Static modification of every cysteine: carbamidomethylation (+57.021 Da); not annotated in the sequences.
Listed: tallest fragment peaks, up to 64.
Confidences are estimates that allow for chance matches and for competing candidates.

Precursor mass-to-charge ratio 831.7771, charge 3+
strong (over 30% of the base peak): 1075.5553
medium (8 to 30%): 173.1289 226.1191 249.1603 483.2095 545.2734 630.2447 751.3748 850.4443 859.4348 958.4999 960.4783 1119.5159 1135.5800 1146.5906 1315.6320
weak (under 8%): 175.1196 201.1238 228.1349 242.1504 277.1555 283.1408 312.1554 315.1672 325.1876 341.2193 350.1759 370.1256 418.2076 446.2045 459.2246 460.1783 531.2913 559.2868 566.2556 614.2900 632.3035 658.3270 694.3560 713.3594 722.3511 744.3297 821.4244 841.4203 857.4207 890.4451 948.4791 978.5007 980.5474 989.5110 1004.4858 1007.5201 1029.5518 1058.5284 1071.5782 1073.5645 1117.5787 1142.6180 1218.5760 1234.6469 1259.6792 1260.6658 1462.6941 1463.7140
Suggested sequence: YLPGQYVSVQVLAPQVGYLQS(fo)R, 85%
Mass error: +1.2 ppm | Matched intensity: 59% | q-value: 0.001 | Species: Sordaria macrospora | Stretches of unproven order: Y1-L2, P3-Q5, S8-V9, Q20-S21
Peak annotations:
  175.1196 y1
  226.1191 int(PQ)
  228.1349 int(VQ)
  242.1504 int(LQ)
  249.1603 a2
  277.1555 b2
  283.1408 int(PGQ)
  315.1672 int(SVQ)
  325.1876 int(PQV)
  341.2193 int(QVL)
  418.2076 y3
  446.2045 int(PGQY)
  531.2913 y4
  545.2734 int(PGQYV)
  559.2868 b5
  632.3035 int(PGQYVS)
  694.3560 y5
  722.3511 b6
  751.3748 y6
  821.4244 b7
  850.4443 y7
  890.4451 b8-H2O
  978.5007 y8
  989.5110 b9-H2O
  1007.5201 b9
  1058.5284 y9-NH3
  1075.5553 y9
  1117.5787 b10-H2O
  1135.5800 b10
  1146.5906 y10
  1234.6469 b11
  1259.6792 y11

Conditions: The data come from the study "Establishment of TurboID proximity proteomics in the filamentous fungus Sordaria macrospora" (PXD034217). In terms of species, the sample is from Sordaria macrospora. Protein cleavage by trypsin. Mass spectrometer used: Q Exactive HF. Where isotope peaks gave a fragment's charge, it was converted to its singly charged m/z.